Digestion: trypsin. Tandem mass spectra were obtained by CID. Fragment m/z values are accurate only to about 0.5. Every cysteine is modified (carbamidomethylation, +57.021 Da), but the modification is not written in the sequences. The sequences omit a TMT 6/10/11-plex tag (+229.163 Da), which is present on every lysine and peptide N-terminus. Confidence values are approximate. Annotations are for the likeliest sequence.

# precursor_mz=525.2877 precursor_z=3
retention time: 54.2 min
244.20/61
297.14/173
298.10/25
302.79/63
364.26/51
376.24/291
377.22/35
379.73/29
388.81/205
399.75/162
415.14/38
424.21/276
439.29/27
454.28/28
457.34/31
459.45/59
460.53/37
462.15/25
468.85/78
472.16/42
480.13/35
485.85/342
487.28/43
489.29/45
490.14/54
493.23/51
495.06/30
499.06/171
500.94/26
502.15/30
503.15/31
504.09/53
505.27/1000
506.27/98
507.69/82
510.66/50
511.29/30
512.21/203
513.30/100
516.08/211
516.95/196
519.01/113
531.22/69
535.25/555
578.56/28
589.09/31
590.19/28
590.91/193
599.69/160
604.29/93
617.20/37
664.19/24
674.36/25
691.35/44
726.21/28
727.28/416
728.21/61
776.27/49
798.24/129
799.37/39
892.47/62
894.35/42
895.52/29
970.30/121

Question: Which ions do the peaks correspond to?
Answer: {"y1": 376.24, "y1 13C": 377.22, "y5 2+": 388.81, "b6 2+": 399.75, "y6 2+": 424.21, "b8 2+": 485.85, "a3": 503.15, "y2": 505.27, "y2 13C": 506.27, "b3": 531.22, "b9 2+": 535.25, "b10-H2O 2+": 590.91, "b10 2+": 599.69, "y3": 604.29, "b5": 727.28, "b5 13C": 728.21, "y5": 776.27, "b6": 798.24, "b6 13C": 799.37, "b8": 970.30}

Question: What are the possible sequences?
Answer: DDAPVADGVEK - very strong, 99%

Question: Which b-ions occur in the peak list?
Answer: b3, b5, b6, b8, b9 and b10.